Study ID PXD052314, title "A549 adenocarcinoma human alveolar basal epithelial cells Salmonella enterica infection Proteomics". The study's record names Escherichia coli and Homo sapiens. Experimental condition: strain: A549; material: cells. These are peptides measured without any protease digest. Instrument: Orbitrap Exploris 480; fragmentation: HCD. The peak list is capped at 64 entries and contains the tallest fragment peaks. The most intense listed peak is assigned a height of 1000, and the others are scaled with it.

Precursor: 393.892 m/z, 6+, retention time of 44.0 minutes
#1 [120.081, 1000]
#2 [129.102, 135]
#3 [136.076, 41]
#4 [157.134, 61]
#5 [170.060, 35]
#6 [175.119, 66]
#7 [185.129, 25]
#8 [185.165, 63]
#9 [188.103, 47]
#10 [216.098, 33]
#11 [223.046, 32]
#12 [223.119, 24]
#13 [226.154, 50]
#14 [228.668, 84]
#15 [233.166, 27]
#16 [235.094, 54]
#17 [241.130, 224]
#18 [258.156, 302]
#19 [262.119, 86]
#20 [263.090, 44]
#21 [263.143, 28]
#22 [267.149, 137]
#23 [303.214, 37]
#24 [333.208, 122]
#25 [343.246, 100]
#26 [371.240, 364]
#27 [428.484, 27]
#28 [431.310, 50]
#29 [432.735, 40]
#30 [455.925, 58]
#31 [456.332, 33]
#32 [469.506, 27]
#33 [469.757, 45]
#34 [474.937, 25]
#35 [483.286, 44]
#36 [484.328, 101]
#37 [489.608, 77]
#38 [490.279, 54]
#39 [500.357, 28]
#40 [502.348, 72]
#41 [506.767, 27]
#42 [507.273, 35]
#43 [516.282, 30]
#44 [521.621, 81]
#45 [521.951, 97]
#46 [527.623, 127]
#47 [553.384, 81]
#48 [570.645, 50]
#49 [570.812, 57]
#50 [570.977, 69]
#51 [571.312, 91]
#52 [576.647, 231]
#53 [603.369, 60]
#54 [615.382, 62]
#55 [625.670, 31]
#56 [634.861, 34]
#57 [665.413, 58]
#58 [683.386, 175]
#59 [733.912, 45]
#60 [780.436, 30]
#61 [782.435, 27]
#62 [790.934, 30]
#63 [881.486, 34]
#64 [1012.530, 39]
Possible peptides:
1) TRILFFNTPKKMTDYAKKR [99%]
Mods: none; Molecular formula: C108H176N30O27S; Share of listed intensity explained: 69%; Precursor neutral mass: 2357.308 Da; Residues the ladder does not order: T1-R2
Assignments: 175.119: y1+ | 303.214: y2+ | 431.310: y3+ | 502.348: y4+ | 665.413: y5+ | 333.208: y5++ | 780.436: y6+ | 881.486: y7+ | 1012.530: y8+ | 506.767: y8++ | 570.812: y9++ | 634.861: y10++ | 683.386: y11++ | 455.925: y11+++ | 733.912: y12++ | 489.608: y12+++ | 790.934: y13++ | 527.623: y13+++ | 576.647: y14+++ | 625.670: y15+++ | 258.156: b2+ | 371.240: b3+ | 484.328: b4+ | 432.735: y7-NH3++ | 241.130: b2-NH3+ | 343.246: a3+ | 456.332: a4+ | 188.103: int(NT-CO) | 216.098: int(NT) | 226.154: int(PK) | 262.119: int(FN) | 120.081: Imm-F | 136.076: Imm-Y